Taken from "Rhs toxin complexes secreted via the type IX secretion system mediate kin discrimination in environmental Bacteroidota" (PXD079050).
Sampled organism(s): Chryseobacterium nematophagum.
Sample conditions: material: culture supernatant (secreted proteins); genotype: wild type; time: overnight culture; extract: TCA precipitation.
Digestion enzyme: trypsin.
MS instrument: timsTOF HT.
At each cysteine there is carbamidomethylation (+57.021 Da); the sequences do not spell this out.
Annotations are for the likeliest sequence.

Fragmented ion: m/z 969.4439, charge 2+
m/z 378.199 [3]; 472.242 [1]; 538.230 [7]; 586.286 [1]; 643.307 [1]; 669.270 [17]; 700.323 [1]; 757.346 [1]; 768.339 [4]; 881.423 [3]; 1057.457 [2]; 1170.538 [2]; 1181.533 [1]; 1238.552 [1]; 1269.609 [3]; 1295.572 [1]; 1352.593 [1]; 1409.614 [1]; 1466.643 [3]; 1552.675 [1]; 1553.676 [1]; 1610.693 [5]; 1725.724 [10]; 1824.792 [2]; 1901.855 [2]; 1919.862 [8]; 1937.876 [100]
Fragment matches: 378.199 [y4]; 538.230 [y5 +C]; 669.270 [y6 +M]; 768.339 [y7 +V]; 881.423 [y8 +L]; 1181.533 [y11 +GNQ[Deamidated]]; 1238.552 [y12 +G]; 1295.572 [y13 +G]; 1352.593 [y14 +G]; 1409.614 [y15 +G]; 1466.643 [y16 +G]; 1553.676 [y17 +S]; 1610.693 [y18 +G]; 1725.724 [y19 +D]; 1824.792 [y20 +V]; 472.242 [b5]; 586.286 [b7 +GG]; 643.307 [b8 +G]; 700.323 [b9 +G]; 757.346 [b10 +G]; 1057.457 [b13 +GNQ[Deamidated]]; 1170.538 [b14 +L]; 1269.609 [b15 +V]; 1937.876 [precursor]
Matches:
#1 IVDGSGGGGGGNQ[Deamidated]LVMCGSSK - uncertain
#2 IVDGSGGGGGGN[Deamidated]QLVMCGSSK - outside chance
These differ only in where the modification sits.
Source protein: Fibrobacter succinogenes major paralogous domain-containing protein (D1632_03365, A0A3M7LE72); Location: 247-267; Protein's organism: Chryseobacterium nematophagum